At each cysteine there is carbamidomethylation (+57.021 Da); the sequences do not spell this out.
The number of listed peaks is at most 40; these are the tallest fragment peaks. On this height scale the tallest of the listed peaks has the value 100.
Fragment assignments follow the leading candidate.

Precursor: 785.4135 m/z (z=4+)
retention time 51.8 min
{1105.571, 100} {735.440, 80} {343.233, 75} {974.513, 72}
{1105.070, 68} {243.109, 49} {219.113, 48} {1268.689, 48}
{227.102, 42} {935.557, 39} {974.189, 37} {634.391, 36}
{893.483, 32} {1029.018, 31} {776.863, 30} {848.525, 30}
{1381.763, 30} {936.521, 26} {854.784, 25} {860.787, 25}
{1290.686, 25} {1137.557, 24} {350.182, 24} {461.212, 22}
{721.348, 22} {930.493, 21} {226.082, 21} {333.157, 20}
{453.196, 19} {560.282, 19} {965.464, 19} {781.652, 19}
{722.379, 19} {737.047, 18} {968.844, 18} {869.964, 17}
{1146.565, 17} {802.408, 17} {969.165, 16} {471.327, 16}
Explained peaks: 343.233 is y3; 471.327 is y4; 634.391 is y5; 735.440 is y6; 848.525 is y7; 935.557 is y8; 1268.689 is y11; 1381.763 is y12; 869.964 is y15++; 1105.070 is y19++; 737.047 is y19+++; 893.483 is y23+++; 974.189 is y25+++; 219.113 is b2; 333.157 is b3; 461.212 is b4; 560.282 is b5; 802.408 is b7; 930.493 is b8; 1029.018 is b18++; 1137.557 is b20-NH3++; 227.102 is internal PE; 243.109 is internal NQ; 1105.571 is y19++ iso1
Peptide: AFNQVEIKPEMIGHYLGEFSLTYKPVK
ID confidence: 99%
Modifications: none; Formula: C147H224N34O40S; Precursor error: -0.3 ppm; Intensity explained: 70%; Backbone bonds with an ion: 16 of 26; Precursor neutral mass: 3137.625 Da

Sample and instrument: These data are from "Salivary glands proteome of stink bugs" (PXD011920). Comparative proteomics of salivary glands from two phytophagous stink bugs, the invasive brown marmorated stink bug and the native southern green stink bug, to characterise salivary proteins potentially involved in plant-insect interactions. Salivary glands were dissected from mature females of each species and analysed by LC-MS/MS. Recorded for this sample: material: salivary glands (mature females); extract: soluble protein, trypsin digest. Digested with trypsin. Acquisition instrument: Q Exactive Plus.